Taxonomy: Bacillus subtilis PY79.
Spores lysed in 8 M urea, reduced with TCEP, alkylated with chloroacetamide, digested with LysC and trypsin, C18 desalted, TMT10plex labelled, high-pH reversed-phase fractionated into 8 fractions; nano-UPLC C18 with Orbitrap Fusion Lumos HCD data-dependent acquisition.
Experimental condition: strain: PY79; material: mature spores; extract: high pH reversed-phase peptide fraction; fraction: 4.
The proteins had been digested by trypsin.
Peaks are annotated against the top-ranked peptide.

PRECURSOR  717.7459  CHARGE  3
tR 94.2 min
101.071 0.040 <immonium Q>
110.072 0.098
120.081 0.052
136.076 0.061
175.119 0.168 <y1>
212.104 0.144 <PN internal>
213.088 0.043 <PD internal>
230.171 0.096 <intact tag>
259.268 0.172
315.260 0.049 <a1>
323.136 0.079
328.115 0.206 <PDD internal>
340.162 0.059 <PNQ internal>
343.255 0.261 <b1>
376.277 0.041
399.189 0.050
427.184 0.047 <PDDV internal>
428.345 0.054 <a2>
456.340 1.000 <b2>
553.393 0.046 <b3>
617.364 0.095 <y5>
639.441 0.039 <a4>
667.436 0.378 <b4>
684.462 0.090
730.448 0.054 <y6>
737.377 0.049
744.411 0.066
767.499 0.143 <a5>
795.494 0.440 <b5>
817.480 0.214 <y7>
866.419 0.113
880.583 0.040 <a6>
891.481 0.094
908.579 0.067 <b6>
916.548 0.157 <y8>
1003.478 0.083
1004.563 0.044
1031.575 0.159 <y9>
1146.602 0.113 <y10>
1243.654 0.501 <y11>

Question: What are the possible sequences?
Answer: [TMT6plex]-LLPNQLPDDVSITLIDR (very high, 99%)

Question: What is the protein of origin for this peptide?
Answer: NADH dehydrogenase-like protein YutJ (yutJ, O32117), residues 20 to 36.

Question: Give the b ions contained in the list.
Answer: b1, b2, b3, b4, b5 and b6.

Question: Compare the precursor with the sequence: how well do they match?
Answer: A theoretical m/z of 717.7456 puts the error at +0.4 ppm.